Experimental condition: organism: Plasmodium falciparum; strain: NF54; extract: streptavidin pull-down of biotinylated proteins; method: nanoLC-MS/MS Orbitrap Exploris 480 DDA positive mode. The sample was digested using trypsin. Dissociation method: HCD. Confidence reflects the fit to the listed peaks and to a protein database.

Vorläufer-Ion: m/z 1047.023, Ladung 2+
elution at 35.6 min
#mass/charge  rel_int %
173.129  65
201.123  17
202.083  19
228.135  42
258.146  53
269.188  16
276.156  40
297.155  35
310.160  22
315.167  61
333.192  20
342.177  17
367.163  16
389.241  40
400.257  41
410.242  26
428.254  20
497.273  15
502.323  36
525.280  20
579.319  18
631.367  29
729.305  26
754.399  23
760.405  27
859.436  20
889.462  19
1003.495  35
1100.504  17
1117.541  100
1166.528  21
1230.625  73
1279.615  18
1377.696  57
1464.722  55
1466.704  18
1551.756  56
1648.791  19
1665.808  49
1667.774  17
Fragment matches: 276.156 -> y2 +EK | 389.241 -> y3 +I | 502.323 -> y4 +L | 631.367 -> y5 +E | 760.405 -> y6 +E | 889.462 -> y7 +E | 1003.495 -> y8 +N | 1117.541 -> y9 +N | 1230.625 -> y10 +I | 1377.696 -> y11 +F | 1464.722 -> y12 +S | 1551.756 -> y13 +S | 1665.808 -> y14 +N | 201.123 -> b2 +SL | 258.146 -> b3 +G | 315.167 -> b4 +G | 428.254 -> b5 +L | 1100.504 -> y9-NH3 | 1648.791 -> y14-NH3 | 297.155 -> b4-H2O | 410.242 -> b5-H2O | 173.129 -> a2 | 400.257 -> a5 | 202.083 -> int. NS | 228.135 -> int. LN | 342.177 -> int. INN
Sequence: SLGGLNSSFINNEEELIEK (99%)
Molecular formula: C90H145N23O34 | Calculated mass: 2092.0324 Da | Explained intensity: 80% | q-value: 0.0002 | Precursor neutral mass: 2092.031 Da | Order not shown by the fragments: S1-L2, E18-K19